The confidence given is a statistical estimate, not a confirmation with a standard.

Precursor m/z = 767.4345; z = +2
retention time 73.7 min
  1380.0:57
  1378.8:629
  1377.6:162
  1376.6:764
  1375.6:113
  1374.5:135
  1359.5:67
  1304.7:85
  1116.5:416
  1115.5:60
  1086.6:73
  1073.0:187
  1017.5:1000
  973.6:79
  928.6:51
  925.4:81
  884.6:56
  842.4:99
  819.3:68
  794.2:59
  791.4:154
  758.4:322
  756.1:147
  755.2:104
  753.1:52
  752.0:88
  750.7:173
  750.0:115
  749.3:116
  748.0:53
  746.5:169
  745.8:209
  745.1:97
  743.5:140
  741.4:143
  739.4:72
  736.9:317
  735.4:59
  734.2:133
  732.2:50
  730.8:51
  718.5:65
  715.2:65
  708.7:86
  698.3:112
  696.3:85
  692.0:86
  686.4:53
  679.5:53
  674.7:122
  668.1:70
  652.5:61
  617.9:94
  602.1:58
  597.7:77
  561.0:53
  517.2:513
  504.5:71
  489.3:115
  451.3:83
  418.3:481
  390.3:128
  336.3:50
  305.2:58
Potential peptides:
1) [TMTpro]-LVPEVMLSGER | 99%
Modified residues: a TMTpro tag on the N-terminus; Molecular formula: C61[13C]7H117N15[15N]2O20S; Monoisotopic mass: 1532.8557 Da; Precursor mass error: -0.8 ppm; Explained intensity: 36%; Backbone bonds with an ion: 6 of 10; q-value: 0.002; Protein: Integrin alpha-7 (ITGA7, Q13683); Observed mass: 1532.854 Da
Labelled peaks:
  1380.0:57 (?)
  1378.8:629 (?)
  1377.6:162 (?)
  1376.6:764 (?)
  1375.6:113 (?)
  1374.5:135 (?)
  1359.5:67 (?)
  1304.7:85 (?)
  1116.5:416 (y10)
  1115.5:60 (?)
  1086.6:73 (b7)
  1073.0:187 (?)
  1017.5:1000 (y9)
  973.6:79 (b6)
  928.6:51 (?)
  925.4:81 (?)
  884.6:56 (?)
  842.4:99 (b5)
  819.3:68 (?)
  794.2:59 (?)
  791.4:154 (y7)
  758.4:322 (prec-H2O(2+))
  756.1:147 (?)
  755.2:104 (?)
  753.1:52 (?)
  752.0:88 (?)
  750.7:173 (?)
  750.0:115 (?)
  749.3:116 (?)
  748.0:53 (?)
  746.5:169 (?)
  745.8:209 (?)
  745.1:97 (?)
  743.5:140 (b4)
  741.4:143 (?)
  739.4:72 (?)
  736.9:317 (?)
  735.4:59 (?)
  734.2:133 (?)
  732.2:50 (?)
  730.8:51 (?)
  718.5:65 (?)
  715.2:65 (?)
  708.7:86 (?)
  698.3:112 (?)
  696.3:85 (?)
  692.0:86 (?)
  686.4:53 (?)
  679.5:53 (?)
  674.7:122 (?)
  668.1:70 (?)
  652.5:61 (?)
  617.9:94 (?)
  602.1:58 (?)
  597.7:77 (?)
  561.0:53 (?)
  517.2:513 (b2)
  504.5:71 (?)
  489.3:115 (a2)
  451.3:83 (?)
  418.3:481 (b1)
  390.3:128 (a1)
  336.3:50 (?)
  305.2:58 (?)

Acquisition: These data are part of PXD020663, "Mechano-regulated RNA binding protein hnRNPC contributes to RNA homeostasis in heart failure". Species of origin: Homo sapiens. Digestion protease: trypsin. MS/MS on Orbitrap Fusion Lumos, fragmentation by CID. MS2 resolution: low (0.5 m/z tolerance).